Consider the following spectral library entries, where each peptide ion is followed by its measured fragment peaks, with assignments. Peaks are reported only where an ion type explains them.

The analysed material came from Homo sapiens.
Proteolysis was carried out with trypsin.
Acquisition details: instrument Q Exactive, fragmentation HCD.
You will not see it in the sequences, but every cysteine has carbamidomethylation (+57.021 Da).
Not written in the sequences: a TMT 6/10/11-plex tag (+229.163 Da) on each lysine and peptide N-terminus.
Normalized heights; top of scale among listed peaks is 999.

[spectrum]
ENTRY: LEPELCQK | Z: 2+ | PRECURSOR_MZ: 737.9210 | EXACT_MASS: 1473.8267
199.108 16 <internal EP-28>
227.103 21 <internal EP>
230.170 999 <whole tag>
274.121 16 <internal LC>
315.260 192 <a1>
340.187 28 <internal PEL>
343.254 322 <b1>
376.276 320 <y1>
444.303 172 <a2>
472.297 501 <b2>
487.307 33 <y2-17>
504.333 148 <y2>
569.353 25 <b3>
664.365 155 <y3>
670.398 25 <a4>
698.393 140 <b4>
729.406 24 <parent-17^2>
777.447 135 <y4>
783.481 24 <a5>
811.477 31 <b5>
906.493 26 <y5>
971.515 32 <b6>
1003.544 488 <y6>
1132.586 82 <y7>
ID confidence: 99%